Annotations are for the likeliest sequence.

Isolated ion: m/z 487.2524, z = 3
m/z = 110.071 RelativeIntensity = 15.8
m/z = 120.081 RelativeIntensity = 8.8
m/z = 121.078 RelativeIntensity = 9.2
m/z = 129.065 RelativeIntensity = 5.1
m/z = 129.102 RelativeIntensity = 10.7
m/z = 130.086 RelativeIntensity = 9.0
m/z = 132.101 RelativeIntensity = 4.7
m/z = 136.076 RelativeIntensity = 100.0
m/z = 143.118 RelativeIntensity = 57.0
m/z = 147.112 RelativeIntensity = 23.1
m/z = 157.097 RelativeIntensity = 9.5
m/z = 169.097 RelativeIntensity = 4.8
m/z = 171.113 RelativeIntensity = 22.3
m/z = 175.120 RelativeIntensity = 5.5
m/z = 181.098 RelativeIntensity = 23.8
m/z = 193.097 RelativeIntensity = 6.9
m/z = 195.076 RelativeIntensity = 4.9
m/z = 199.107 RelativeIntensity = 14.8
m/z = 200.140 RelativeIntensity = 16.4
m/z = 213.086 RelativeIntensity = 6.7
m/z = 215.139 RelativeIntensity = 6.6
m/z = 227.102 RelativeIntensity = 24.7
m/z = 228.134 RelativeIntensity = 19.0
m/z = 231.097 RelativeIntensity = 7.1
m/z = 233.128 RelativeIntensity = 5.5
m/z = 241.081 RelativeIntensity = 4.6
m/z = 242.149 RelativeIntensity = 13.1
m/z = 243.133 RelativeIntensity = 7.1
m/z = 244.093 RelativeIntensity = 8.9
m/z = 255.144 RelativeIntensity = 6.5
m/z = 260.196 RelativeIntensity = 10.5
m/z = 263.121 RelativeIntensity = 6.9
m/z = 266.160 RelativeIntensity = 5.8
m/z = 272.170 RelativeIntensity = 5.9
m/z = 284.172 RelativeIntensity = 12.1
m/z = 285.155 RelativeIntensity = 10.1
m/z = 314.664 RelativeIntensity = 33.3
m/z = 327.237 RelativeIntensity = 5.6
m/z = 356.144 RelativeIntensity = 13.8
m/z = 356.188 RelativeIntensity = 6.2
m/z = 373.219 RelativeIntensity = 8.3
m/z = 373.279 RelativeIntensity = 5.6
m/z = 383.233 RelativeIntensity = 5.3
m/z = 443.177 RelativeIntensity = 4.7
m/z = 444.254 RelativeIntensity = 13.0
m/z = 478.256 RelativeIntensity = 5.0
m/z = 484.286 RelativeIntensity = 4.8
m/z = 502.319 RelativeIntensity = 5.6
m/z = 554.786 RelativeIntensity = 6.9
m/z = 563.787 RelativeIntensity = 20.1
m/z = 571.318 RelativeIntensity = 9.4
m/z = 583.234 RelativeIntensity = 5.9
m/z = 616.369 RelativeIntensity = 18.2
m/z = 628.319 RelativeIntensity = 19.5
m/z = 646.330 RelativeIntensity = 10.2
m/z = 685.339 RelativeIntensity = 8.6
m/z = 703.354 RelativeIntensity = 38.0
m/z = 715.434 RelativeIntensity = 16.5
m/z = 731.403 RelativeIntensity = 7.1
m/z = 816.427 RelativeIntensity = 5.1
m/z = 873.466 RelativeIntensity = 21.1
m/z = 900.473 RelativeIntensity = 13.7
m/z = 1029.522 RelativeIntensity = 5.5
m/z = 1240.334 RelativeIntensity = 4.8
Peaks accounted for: 110.07 [immonium H]; 129.10 [y1-18]; 130.09 [y1-17]; 136.08 [immonium Y]; 143.12 [a2]; 147.11 [y1]; 171.11 [b2]; 266.16 [y2-18]; 284.17 [y2]; 356.14 [int(PEE)]; 383.23 [y3]; 443.18 [int(PEES)]; 484.29 [y4]; 554.79 [y10-18^2]; 563.79 [y10^2]; 571.32 [y5]; 900.47 [y8]; 1029.52 [y9]
Match: GLYPEESISTVHK - 0.99
Calculated monoisotopic mass: 1458.7355 Da
Matched intensity: 41%
Backbone bonds with an ion: 9 of 12
Protein's organism: Physcomitrium patens
Stretches of unproven order: G1-L2, E6-I8

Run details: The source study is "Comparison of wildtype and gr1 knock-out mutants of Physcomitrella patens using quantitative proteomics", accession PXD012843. Species of origin: Physcomitrium patens. Sample conditions: material: protonema; treatment: low light; mixed genotypes: wild type background (plastid roGFP2 sensor line) and gr1 knockout. Cleavage enzyme: trypsin. Mass spectrometer Q Exactive, fragmentation HCD.